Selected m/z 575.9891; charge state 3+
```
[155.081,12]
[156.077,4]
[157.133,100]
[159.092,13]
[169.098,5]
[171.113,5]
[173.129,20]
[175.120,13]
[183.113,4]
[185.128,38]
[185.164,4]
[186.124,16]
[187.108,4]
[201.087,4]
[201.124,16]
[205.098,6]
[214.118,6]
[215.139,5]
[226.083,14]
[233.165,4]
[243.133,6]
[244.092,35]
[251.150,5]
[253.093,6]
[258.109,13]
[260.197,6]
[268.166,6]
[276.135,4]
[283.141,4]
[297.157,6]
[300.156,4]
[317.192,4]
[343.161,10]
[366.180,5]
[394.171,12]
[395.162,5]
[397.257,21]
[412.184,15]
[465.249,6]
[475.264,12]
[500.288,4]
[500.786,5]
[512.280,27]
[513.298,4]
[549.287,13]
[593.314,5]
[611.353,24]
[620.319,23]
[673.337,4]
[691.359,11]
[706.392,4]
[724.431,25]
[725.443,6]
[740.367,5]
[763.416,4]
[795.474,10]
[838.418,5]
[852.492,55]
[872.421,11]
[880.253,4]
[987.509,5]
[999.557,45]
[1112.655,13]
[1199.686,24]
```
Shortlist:
1. ALENVSLFGALVDHLK (very strong)
Elemental formula: C79H128N20O23
Monoisotopic mass: 1724.9461 Da
Share of listed intensity explained: 70%
Cleavages seen: 11 of 15
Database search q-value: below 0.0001
From protein: Transcription-repair-coupling factor (mfd, Q5LRQ1)
Taxon: Ruegeria pomeroyi
Measured neutral mass: 1724.945 Da
Stretches of unproven order: A1-L2, E3-V5, L15-K16
Peak assignments:
157.133 a2
169.098 int VS-H2O
173.129 int SL-CO
183.113 int SL-H2O
185.128 b2
186.124 int NV-CO
187.108 int VS
201.124 int SL
205.098 int FG
214.118 int NV
215.139 int LE-CO
226.083 int EN-H2O
243.133 int LE
244.092 int EN
251.150 int HL
253.093 int DH
260.197 y2
276.135 int FGA
343.161 int ENV
366.180 int DHL
397.257 y3
465.249 int LVDH
500.288 y9 2+
500.786 y9 2+ M+1
512.280 y4
611.353 y5
724.431 y6
795.474 y7
852.492 y8
999.557 y9
1112.655 y10
1199.686 y11

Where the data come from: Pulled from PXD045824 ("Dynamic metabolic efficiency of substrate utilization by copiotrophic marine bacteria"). The study covers Alteromonas macleodii and Ruegeria pomeroyi DSS-3. Sample conditions: strain: DSS-3; material: cells; medium: acetate. The digesting enzyme was trypsin. Acquisition was done on Orbitrap Fusion.